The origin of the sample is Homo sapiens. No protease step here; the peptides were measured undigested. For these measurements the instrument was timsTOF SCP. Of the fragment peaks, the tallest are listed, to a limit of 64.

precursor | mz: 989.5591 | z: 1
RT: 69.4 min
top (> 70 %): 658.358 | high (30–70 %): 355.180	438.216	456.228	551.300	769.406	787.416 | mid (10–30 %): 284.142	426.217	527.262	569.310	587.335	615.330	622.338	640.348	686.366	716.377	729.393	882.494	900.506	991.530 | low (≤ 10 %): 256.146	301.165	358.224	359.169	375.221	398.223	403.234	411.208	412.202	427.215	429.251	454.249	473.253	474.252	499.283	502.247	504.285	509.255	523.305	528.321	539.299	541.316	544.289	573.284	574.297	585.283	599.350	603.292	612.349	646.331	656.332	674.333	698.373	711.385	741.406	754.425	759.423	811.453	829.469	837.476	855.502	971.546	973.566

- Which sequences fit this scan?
  FLAPWATIA, 99%

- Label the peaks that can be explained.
  658.358 [y6], 355.180 [internal-APW], 787.416 [b7], 456.228 [internal-PWAT], 769.406 [b7-H2O], 686.366 [b6], 569.310 [internal-PWATI], 729.393 [y7], 640.348 [y6-H2O], 615.330 [b5], 882.494 [b8-H2O], 587.335 [a5], 284.142 [internal-PW], 900.506 [b8], 426.217 [internal-APWA], 256.146 [internal-PW-CO], 759.423 [a7], 711.385 [y7-H2O], 971.546 [prec-H2O], 429.251 [b4], 375.221 [y4], 427.215 [internal-APWA M+1], 359.169 [internal-WAT]

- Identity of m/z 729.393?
  The ion y7 gives the peak at m/z 729.393; it corresponds to the last 7 residues (APWATIA), charge 1+.

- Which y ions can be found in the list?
  y4, y6 and y7.

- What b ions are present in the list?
  b4, b5, b6, b7 and b8.

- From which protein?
  Lysosomal Pro-X carboxypeptidase (PRCP, P42785), residues 13 to 21.